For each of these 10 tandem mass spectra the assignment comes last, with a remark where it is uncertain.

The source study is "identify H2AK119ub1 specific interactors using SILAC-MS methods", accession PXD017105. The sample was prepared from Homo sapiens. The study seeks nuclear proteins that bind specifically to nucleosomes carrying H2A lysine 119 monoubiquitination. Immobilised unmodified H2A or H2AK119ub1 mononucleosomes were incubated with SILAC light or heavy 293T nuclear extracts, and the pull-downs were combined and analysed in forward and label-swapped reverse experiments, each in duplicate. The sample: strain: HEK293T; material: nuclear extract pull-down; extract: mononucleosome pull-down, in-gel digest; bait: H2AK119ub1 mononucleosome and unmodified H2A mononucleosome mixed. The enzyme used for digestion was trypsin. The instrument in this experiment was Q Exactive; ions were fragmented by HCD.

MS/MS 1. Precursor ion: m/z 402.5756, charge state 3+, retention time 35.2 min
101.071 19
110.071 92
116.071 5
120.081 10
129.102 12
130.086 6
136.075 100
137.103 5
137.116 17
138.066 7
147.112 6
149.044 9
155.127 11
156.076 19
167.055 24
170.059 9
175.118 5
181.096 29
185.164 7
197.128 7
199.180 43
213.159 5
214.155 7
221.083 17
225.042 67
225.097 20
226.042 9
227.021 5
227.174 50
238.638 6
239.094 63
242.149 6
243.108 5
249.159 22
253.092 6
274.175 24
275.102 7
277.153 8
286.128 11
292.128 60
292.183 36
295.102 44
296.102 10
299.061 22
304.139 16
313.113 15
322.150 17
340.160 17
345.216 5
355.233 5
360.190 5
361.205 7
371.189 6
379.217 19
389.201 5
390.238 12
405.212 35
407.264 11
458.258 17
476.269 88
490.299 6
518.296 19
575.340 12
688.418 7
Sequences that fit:
#1 ILYQIVPSHK[Label:13C(6)15N(2)] | 0.99
Elemental formula: C51[13C]6H92N12[15N]2O14 | Residues whose order the peaks leave open: none
Matched peaks: 101.071 -> imm(Q), 110.071 -> imm(H), 136.075 -> imm(Y), 137.116 -> y1-18, 155.127 -> y1, 185.164 -> int(IV-28), 197.128 -> int(VP), 199.180 -> a2, 213.159 -> int(IV), 214.155 -> int(QI-28), 225.097 -> int(SH), 227.174 -> b2, 238.638 -> y4^2+, 242.149 -> int(QI), 249.159 -> int(LY-28), 274.175 -> y2-18, 277.153 -> int(LY), 292.128 -> int(YQ), 292.183 -> y2, 304.139 -> int(PSH-18), 322.150 -> int(PSH), 361.205 -> y3-18, 379.217 -> y3, 390.238 -> b3, 405.212 -> int(LYQ), 458.258 -> y4-18, 476.269 -> y4, 490.299 -> a4, 518.296 -> b4, 575.340 -> y5, 688.418 -> y6

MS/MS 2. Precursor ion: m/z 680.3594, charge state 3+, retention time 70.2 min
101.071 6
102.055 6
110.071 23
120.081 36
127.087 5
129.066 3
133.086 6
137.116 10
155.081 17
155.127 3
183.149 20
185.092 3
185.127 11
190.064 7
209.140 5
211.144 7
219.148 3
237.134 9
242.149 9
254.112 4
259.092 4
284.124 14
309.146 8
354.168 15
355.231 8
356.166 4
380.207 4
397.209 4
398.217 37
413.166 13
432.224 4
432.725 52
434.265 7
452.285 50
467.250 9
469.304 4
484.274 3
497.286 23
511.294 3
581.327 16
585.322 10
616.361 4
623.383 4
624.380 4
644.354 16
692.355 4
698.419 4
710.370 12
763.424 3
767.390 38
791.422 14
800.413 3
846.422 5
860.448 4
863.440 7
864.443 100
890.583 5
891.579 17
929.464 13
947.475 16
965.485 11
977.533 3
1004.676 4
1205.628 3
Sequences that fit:
#1 FLHVFFSSPLPGEEPIGR[Label:13C(6)15N(4)] | 0.99
Elemental formula: C91[13C]6H141N19[15N]4O25 | Residues whose order the peaks leave open: F1-H3
Matched peaks: 102.055 -> imm(E), 110.071 -> imm(H), 120.081 -> imm(F), 127.087 -> int(PG-28), 155.081 -> int(PG), 183.149 -> int(PL-28), 185.092 -> int(SP), 185.127 -> y1, 209.140 -> int(HV-28), 211.144 -> int(PL), 237.134 -> int(HV), 242.149 -> y2, 259.092 -> int(EE), 284.124 -> int(PGE), 355.231 -> y3, 380.207 -> b3-18, 397.209 -> int(LPGE), 398.217 -> b3, 413.166 -> int(PGEE), 432.725 -> y8^2+, 452.285 -> y4, 497.286 -> b4, 581.327 -> y5, 616.361 -> a5, 644.354 -> b5, 692.355 -> y6-18, 710.370 -> y6, 763.424 -> a6, 767.390 -> y7, 791.422 -> b6, 860.448 -> b7-18, 864.443 -> y8, 947.475 -> b8-18, 965.485 -> b8, 977.533 -> y9

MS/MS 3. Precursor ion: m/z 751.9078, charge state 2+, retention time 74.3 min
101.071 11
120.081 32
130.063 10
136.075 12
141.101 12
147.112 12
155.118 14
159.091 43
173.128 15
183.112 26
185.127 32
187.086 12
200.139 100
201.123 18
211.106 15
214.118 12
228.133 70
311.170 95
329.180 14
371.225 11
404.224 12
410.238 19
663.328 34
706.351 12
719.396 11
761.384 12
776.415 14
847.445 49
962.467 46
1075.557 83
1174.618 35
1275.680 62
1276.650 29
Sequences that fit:
#1 NLTVLDAIYEVSR[Label:13C(6)15N(4)] | 0.99
Elemental formula: C60[13C]6H109N13[15N]4O22 | Residues whose order the peaks leave open: N1-L2, Y9-E10, V11-S12
Matched peaks: 136.075 -> imm(Y), 173.128 -> int(TV-28), 183.112 -> int(TV-18), 185.127 -> y1, 200.139 -> a2, 201.123 -> int(TV), 211.106 -> b2-17, 228.133 -> b2, 311.170 -> b3-18, 329.180 -> b3, 371.225 -> y3, 410.238 -> b4-18, 663.328 -> y5, 776.415 -> y6, 847.445 -> y7, 962.467 -> y8, 1075.557 -> y9, 1174.618 -> y10, 1275.680 -> y11

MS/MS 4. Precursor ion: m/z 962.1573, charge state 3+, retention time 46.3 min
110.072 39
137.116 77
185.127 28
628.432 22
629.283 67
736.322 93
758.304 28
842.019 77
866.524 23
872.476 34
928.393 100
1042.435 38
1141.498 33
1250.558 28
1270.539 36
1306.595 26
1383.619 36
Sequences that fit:
#1 K[Label:13C(6)15N(2)]K[Label:13C(6)15N(2)]IEISTIASNYHLEVNPSDAGNSDR[Label:13C(6)15N(4)] | 0.90
Elemental formula: C103[13C]18H196N28[15N]8O44 | Residues whose order the peaks leave open: I3-I5, S6-H13, P18-D20, A21-D25
Matched peaks: 110.072 -> imm(H), 137.116 -> b2^2+, 185.127 -> y1, 628.432 -> b5, 629.283 -> y6, 872.476 -> b15^2+, 928.393 -> y9, 1042.435 -> y10, 1141.498 -> y11, 1270.539 -> y12, 1383.619 -> y13

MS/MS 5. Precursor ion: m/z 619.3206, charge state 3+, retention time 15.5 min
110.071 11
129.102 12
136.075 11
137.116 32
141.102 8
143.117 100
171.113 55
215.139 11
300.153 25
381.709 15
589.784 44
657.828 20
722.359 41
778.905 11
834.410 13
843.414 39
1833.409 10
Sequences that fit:
#1 AVELEK[Label:13C(6)15N(2)]TEADNAER[Label:13C(6)15N(4)]PR[Label:13C(6)15N(4)] | 0.90
Elemental formula: C57[13C]18H126N14[15N]10O29 | Residues whose order the peaks leave open: A1-V2, E5-K6, T7-D10, N11-R16
Matched peaks: 143.117 -> a2, 171.113 -> b2, 300.153 -> b3, 381.709 -> y6^2+, 589.784 -> y10^2+, 722.359 -> y12^2+, 778.905 -> y13^2+, 834.410 -> y14-18^2+, 843.414 -> y14^2+

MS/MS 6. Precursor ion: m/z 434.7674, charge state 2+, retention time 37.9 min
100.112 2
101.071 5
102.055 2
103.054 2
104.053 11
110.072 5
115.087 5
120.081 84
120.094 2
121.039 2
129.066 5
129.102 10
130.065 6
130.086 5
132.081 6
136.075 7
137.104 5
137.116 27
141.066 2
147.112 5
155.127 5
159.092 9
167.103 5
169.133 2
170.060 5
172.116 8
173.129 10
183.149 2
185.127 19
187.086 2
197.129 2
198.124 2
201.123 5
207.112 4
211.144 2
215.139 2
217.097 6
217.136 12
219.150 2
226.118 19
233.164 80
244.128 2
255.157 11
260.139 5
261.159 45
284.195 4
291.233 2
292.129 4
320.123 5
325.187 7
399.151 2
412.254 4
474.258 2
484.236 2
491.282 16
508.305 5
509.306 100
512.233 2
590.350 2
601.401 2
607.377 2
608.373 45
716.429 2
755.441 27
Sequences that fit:
#1 IFVPQVR[Label:13C(6)15N(4)] | 0.99
Elemental formula: C35[13C]6H67N7[15N]4O9 | Residues whose order the peaks leave open: none
Matched peaks: 101.071 -> imm(Q), 120.081 -> imm(F), 169.133 -> int(VP-28), 185.127 -> y1, 197.129 -> int(VP), 198.124 -> int(PQ-28), 226.118 -> int(PQ), 233.164 -> a2, 255.157 -> y4^2+, 261.159 -> b2, 284.195 -> y2, 325.187 -> int(VPQ), 412.254 -> y3, 509.306 -> y4, 608.373 -> y5, 755.441 -> y6

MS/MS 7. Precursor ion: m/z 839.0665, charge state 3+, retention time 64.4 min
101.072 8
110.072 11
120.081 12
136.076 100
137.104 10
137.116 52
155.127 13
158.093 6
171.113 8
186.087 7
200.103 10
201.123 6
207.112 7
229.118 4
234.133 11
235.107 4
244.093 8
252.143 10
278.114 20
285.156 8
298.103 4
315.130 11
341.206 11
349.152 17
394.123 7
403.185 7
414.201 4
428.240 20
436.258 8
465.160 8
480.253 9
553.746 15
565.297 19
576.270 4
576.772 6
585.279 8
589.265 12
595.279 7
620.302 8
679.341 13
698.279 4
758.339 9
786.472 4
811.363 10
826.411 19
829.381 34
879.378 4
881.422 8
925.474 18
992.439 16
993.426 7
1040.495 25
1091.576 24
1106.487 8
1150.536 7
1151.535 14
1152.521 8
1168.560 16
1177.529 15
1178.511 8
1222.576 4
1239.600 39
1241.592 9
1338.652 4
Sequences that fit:
#1 LDK[Label:13C(6)15N(2)]DDYAYNAVAQDVFNHSWK[Label:13C(6)15N(2)] | 0.99
Elemental formula: C101[13C]12H159N25[15N]4O36 | Residues whose order the peaks leave open: L1-D2, K3-D4
Matched peaks: 101.072 -> imm(Q), 110.072 -> imm(H), 120.081 -> imm(F), 136.076 -> imm(Y), 137.116 -> y1-18, 155.127 -> y1, 158.093 -> int(NA-28), 171.113 -> int(AV), 186.087 -> int(NA), 200.103 -> int(AQ), 201.123 -> a2, 207.112 -> int(YA-28), 229.118 -> b2, 235.107 -> int(YA), 244.093 -> int(QD), 252.143 -> int(DK[Label:13C(6)15N(2)]), 278.114 -> int(YN), 285.156 -> int(NAV), 315.130 -> int(AQD), 341.206 -> y2, 349.152 -> int(AYN), 394.123 -> int(DDY), 414.201 -> int(VAQD), 428.240 -> y3, 465.160 -> int(DDYA), 480.253 -> b4, 553.746 -> b9^2+, 565.297 -> y4, 576.270 -> y9-17^2+, 589.265 -> b10^2+, 595.279 -> b5, 620.302 -> y10^2+, 679.341 -> y5, 758.339 -> b6, 811.363 -> b7-18, 826.411 -> y6, 829.381 -> b7, 925.474 -> y7, 992.439 -> b8, 1040.495 -> y8, 1106.487 -> b9, 1150.536 -> y9-18, 1151.535 -> y9-17, 1168.560 -> y9, 1177.529 -> b10, 1222.576 -> y10-17, 1239.600 -> y10, 1338.652 -> y11

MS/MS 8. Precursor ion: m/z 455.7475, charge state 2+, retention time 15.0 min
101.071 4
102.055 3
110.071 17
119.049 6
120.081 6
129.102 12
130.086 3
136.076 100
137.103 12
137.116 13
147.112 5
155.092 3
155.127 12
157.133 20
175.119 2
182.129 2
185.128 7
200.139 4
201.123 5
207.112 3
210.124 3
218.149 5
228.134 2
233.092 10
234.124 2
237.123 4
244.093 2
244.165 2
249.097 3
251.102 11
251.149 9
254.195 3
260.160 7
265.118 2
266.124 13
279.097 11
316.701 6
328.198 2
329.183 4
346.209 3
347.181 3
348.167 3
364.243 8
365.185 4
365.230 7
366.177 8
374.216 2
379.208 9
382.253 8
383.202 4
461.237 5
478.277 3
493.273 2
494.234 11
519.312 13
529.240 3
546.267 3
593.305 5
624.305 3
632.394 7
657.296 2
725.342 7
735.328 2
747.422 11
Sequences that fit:
#1 YDLHQVK[Label:13C(6)15N(2)] | 0.99
Elemental formula: C35[13C]6H63N9[15N]2O12 | Residues whose order the peaks leave open: none
Matched peaks: 101.071 -> imm(Q), 110.071 -> imm(H), 136.076 -> imm(Y), 137.116 -> y1-18, 155.127 -> y1, 200.139 -> int(QV-28), 228.134 -> int(QV), 251.102 -> a2, 251.149 -> int(LH), 254.195 -> y2, 260.160 -> y4^2+, 266.124 -> int(HQ), 279.097 -> b2, 316.701 -> y5^2+, 364.243 -> y3-18, 365.230 -> y3-17, 366.177 -> int(DLH), 374.216 -> y6^2+, 379.208 -> int(LHQ), 382.253 -> y3, 478.277 -> int(LHQV), 494.234 -> int(DLHQ), 519.312 -> y4, 529.240 -> b4, 632.394 -> y5, 657.296 -> b5, 747.422 -> y6

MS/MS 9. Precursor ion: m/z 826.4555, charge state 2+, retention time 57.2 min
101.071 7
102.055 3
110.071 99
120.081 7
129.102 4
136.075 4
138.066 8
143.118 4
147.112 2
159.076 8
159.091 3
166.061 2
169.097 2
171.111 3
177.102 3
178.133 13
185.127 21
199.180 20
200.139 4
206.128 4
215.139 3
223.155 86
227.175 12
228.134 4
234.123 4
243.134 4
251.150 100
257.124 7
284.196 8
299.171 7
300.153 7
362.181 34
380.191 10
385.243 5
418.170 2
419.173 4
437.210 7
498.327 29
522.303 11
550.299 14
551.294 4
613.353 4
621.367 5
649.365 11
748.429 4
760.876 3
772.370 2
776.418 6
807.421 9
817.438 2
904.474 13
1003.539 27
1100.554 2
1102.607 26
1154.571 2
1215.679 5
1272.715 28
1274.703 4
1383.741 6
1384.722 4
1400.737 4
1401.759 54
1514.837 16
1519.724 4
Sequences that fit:
#1 HLEGLVVQYDLTVR[Label:13C(6)15N(4)] | 0.99
Elemental formula: C68[13C]6H120N16[15N]4O22 | Residues whose order the peaks leave open: none
Matched peaks: 101.071 -> imm(Q), 102.055 -> imm(E), 110.071 -> imm(H), 136.075 -> imm(Y), 143.118 -> int(GL-28), 171.111 -> int(GL), 185.127 -> y1, 200.139 -> int(VQ-28), 215.139 -> int(LT), 223.155 -> a2, 228.134 -> int(VQ), 243.134 -> int(LE), 251.150 -> b2, 284.196 -> y2, 300.153 -> int(LEG), 362.181 -> b3-18, 380.191 -> b3, 385.243 -> y3, 437.210 -> b4, 498.327 -> y4, 522.303 -> a5, 550.299 -> b5, 613.353 -> y5, 621.367 -> a6, 649.365 -> b6, 748.429 -> b7, 776.418 -> y6, 817.438 -> p-18^2+, 904.474 -> y7, 1003.539 -> y8, 1102.607 -> y9, 1154.571 -> b10, 1215.679 -> y10, 1272.715 -> y11, 1383.741 -> y12-18, 1384.722 -> y12-17, 1401.759 -> y12, 1514.837 -> y13

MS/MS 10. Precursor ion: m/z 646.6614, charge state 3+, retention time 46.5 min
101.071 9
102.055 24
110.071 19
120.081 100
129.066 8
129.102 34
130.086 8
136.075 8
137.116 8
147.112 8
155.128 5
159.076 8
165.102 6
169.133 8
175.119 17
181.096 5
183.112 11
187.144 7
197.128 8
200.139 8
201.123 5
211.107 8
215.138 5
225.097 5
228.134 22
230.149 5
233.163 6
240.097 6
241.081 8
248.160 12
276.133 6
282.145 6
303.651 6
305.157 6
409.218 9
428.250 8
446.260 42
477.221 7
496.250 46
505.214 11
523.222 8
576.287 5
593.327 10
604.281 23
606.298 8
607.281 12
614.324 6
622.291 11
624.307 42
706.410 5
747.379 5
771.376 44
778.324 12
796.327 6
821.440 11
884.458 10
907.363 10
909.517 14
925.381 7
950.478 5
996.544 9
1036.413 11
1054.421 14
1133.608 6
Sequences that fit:
#1 KD[Carbamidomethyl]EKTDTLEDLFPTTK | 0.10
#2 KDEKTD[Carbamidomethyl]TLEDLFPTTK | 0.10
#3 KDE[Carbamidomethyl]KTDTLEDLFPTTK | 0.10
Same sequence; the site is what is uncertain.
Matched peaks (first sequence): 102.055 -> imm(E), 120.081 -> imm(F), 129.102 -> y1-18, 130.086 -> y1-17, 147.112 -> y1, 230.149 -> y2-18, 248.160 -> y2, 428.250 -> y4-18, 446.260 -> y4, 593.327 -> y5, 706.410 -> y6, 821.440 -> y7, 950.478 -> y8